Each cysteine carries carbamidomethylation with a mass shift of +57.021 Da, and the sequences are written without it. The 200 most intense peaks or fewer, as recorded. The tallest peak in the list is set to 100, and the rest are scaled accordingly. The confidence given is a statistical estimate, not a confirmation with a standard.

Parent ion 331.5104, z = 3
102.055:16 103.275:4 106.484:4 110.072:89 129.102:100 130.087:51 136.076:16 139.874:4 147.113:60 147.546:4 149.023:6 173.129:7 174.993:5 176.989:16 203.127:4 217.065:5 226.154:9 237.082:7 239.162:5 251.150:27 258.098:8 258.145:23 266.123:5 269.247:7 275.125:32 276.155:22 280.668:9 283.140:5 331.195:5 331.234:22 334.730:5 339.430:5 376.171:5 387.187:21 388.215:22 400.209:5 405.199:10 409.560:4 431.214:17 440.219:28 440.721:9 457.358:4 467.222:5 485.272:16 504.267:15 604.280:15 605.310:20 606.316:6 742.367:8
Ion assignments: immonium E 102.06, immonium H 110.07, y1-H2O 129.10, y1-NH3 130.09, y1 147.11, b2 251.15, y2-H2O 258.15, int. HH 275.13, y2 276.16, int. HHT 376.17, y3-H2O 387.19, b3 388.22, y3 405.20, y7-H2O^2 431.21, y7^2 440.22, y7^2+i 440.72, int. HTVE 467.22, y4 504.27, y5 605.31, y5+i 606.32, y6 742.37
Best candidate: IHHTVEEK
Confidence: high, 99%
Modifications: none | Formula: C43H69N13O14 | Calculated monoisotopic mass: 991.5087 Da | Precursor mass error: +0.7 ppm | Matched intensity: 73% | Bond coverage: 7 of 7 | Protein match: Apoptotic chromatin condensation inducer in the nucleus (ACIN1, Q9UKV3) | Protein positions: 762-769

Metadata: Organism of origin: Homo sapiens. The proteins had been digested by trypsin. Fragmentation used: HCD.